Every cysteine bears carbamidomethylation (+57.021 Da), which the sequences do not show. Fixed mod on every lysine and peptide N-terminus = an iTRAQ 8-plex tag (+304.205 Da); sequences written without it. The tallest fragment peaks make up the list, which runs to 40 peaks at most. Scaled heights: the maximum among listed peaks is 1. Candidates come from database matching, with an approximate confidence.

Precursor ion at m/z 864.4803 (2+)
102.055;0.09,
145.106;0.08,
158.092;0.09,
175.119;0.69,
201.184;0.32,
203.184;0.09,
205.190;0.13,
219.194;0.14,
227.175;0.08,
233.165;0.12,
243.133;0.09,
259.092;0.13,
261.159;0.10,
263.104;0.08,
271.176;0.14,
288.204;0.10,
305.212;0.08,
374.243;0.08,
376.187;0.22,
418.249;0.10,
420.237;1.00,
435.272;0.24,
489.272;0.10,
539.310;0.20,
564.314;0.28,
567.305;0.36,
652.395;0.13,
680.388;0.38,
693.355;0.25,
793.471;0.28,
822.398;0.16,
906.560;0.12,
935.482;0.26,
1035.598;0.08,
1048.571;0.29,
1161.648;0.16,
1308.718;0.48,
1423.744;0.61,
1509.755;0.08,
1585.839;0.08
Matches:
- DFLLLEEEFIR | 99%
Chemical formula: C74[13C]7H126N17[15N]O23 | Precursor error: +0.7 ppm
Assigned peaks: 102.055 (immonium E), 158.092 (y1-NH3), 175.119 (y1), 227.175 (LL internal), 233.165 (FL-CO internal), 243.133 (LE internal), 259.092 (EE internal), 261.159 (FL internal), 271.176 (y2-NH3), 288.204 (y2), 305.212 (cleaved tag), 374.243 (FLL internal), 418.249 (y3-NH3), 420.237 (b1), 435.272 (y3), 539.310 (a2), 564.314 (y4), 567.305 (b2), 652.395 (a3), 680.388 (b3), 693.355 (y5), 793.471 (b4), 822.398 (y6), 906.560 (b5), 935.482 (y7), 1035.598 (b6), 1048.571 (y8), 1161.648 (y9), 1308.718 (y10)

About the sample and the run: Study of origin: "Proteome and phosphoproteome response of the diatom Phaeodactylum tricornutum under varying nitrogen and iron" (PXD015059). Source species: Phaeodactylum tricornutum. Sample details: material: cells. Digest: trypsin. Spectra from LTQ Orbitrap Velos.